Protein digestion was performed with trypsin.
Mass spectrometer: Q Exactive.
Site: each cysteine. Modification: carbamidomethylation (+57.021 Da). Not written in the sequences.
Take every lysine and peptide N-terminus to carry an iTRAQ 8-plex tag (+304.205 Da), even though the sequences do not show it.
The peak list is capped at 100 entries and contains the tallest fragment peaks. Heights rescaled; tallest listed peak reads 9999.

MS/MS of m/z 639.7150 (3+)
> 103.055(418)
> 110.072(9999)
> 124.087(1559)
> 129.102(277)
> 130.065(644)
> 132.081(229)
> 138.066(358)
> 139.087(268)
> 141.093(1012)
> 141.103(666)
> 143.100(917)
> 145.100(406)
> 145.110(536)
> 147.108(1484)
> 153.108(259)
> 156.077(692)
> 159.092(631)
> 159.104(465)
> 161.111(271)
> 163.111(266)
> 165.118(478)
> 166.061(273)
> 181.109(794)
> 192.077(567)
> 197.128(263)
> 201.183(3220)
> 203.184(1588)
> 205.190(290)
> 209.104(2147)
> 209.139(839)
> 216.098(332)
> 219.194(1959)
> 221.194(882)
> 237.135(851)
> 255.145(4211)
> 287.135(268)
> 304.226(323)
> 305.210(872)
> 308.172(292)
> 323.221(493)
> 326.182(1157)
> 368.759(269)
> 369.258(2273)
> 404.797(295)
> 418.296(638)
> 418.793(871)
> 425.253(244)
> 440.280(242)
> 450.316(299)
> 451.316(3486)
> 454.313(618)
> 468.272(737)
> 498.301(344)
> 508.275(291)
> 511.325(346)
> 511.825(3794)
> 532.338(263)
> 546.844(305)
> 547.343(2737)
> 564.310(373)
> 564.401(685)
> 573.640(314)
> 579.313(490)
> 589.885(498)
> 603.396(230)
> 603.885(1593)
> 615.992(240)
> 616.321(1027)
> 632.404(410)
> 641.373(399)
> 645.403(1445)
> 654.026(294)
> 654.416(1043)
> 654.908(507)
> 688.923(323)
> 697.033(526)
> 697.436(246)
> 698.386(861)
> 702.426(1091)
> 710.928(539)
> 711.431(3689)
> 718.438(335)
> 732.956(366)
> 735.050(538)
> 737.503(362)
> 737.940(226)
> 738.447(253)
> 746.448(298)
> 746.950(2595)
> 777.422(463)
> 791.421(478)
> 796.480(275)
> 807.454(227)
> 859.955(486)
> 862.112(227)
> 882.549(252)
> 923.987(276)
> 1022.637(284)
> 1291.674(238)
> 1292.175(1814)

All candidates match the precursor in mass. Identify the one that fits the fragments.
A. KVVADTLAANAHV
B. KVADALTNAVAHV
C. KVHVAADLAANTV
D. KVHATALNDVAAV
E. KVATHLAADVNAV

(B)
Ion types: b and y; matched: 6 for A, 15 for B, 3 for C, 3 for D and 4 for E.

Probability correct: 0.99
Annotation:
- y2, 255.145
- y3, 326.182
- y4, 425.253
- b1, 737.503
- b1++, 369.258
- b2++, 418.793
- b3++, 454.313
- b4, 1022.637
- b4++, 511.825
- b5++, 547.343
- b6++, 603.885
- b7++, 654.416
- b8++, 711.431
- b9++, 746.950
- b10++, 796.480
- y2-H2O, 237.135
- y3-H2O, 308.172
- b7-H2O++, 645.403
- b8-H2O++, 702.426
- b9-H2O++, 737.940
- b9-NH3++, 738.447
- int AH-CO, 181.109
- int AH, 209.104
- int TN, 216.098
- int TNA, 287.135
- immonium H, 110.072
- cleaved tag, 305.210